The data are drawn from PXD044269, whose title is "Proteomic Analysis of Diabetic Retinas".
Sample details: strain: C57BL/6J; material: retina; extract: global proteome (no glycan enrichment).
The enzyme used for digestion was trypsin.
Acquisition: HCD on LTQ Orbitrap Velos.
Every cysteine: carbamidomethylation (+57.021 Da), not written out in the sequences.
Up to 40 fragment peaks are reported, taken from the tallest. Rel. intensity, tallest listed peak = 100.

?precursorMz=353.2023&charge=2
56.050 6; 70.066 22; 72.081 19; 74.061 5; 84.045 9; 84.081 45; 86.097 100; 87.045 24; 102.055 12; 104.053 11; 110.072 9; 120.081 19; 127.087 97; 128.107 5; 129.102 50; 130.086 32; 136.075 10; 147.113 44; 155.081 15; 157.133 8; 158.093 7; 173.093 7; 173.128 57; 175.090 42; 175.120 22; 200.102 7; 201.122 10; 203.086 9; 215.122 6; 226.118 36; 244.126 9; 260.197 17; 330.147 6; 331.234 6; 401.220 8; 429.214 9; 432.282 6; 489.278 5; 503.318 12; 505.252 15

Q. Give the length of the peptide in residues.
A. Peptide length = 7 residues.

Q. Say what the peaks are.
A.
ion	m/z
T immonium	74.06
K-NH3 immonium	84.08
L/I immonium	86.10
M immonium	104.05
y1-H2O	129.10
y1-NH3	130.09
y1	147.11
a2	175.09
b2	203.09
y2	260.20
y3	331.23
y4	432.28
y5	503.32

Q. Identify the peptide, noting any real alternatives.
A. AMATAIK [0.99]

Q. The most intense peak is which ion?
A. You are looking at L/I immonium at m/z 86.097, which corresponds to the immonium ion of leucine or isoleucine.

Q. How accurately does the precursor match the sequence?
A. A theoretical m/z of 353.2018 puts the error at +1.3 ppm.

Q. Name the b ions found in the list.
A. b2.

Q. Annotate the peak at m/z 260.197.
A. m/z 260.197 = y2; the last 2 residues (IK), charge 1+.